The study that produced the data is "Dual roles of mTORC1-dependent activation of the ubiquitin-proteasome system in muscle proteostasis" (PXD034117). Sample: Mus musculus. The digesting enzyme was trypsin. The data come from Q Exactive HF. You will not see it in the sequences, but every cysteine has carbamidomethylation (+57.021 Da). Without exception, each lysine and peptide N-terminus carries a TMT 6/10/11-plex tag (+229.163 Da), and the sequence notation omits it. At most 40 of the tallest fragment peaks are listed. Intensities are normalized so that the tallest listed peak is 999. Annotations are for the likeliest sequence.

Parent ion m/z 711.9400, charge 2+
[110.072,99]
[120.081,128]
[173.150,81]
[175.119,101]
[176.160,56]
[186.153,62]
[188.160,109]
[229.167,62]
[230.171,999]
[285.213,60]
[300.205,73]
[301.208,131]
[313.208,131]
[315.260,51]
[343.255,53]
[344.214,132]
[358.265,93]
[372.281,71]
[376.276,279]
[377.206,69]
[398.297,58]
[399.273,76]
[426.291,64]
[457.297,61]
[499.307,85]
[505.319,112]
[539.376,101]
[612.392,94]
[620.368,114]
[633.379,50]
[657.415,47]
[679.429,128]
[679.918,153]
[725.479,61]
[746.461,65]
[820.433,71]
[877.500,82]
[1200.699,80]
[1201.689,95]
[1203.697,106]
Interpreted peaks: y1 376.276 | b1 301.208 | b7 877.500 | y1-H2O 358.265 | Imm-F 120.081 | tag ion 230.171
Sequence: AFASSLAAVK
Conf.: 90%
Molecular formula: C60[13C]8H113N13[15N]2O17
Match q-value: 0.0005
Source protein: Myosin XVIIIb (Myo18b, E9PV66)
Position in protein: 1204-1213
Protein's organism: Mus musculus
Residues whose order the peaks leave open: F2-A7, A8-V9